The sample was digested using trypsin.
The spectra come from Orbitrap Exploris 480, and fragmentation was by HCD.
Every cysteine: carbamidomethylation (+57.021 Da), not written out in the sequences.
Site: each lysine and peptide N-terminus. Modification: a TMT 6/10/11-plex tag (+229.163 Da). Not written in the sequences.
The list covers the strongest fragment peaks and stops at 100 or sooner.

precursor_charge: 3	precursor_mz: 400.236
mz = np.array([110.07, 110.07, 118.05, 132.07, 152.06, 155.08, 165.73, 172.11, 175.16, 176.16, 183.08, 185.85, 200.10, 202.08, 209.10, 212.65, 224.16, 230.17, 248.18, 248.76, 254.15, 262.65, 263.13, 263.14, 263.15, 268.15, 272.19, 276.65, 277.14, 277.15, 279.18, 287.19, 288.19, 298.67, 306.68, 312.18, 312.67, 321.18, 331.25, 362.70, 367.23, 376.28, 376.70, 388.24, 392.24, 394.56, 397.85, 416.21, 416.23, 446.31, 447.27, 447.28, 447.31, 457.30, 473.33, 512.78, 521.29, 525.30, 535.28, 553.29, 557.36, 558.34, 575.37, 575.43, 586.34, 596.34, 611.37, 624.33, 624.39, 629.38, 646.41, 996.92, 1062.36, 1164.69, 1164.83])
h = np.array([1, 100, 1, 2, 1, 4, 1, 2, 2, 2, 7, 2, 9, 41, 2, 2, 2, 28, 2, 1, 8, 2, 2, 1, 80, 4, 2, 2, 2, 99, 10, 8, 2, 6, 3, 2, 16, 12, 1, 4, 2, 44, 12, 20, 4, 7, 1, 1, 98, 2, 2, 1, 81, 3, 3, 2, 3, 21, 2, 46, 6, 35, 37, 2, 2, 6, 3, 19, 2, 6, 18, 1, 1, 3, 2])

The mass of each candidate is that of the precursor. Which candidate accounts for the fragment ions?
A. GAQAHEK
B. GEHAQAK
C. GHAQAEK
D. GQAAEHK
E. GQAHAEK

B fits best. Matches among the b and y ions: 2 for A, 14 for B, 3 for C, 2 for D and 3 for E.

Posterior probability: 99%
Assigned peaks: 110.07 imm(H), 172.11 internal AQ-CO, 200.10 internal AQ, 209.10 internal HA, 224.16 y(2)^2, 230.17 cleaved tag, 268.15 b(3)-H2O^2, 277.15 b(3)^2, 287.19 b(1), 288.19 y(3)^2, 312.67 b(4)^2, 376.28 y(1), 376.70 b(5)^2, 388.24 a(2), 392.24 y(5)^2, 394.56 precursor-NH3^3, 416.23 b(2), 447.31 y(2), 525.30 a(3), 535.28 b(3)-H2O, 553.29 b(3), 557.36 y(3)-H2O, 558.34 y(3)-NH3, 575.37 y(3), 596.34 a(4), 624.33 b(4), 629.38 y(4)-NH3, 646.41 y(4)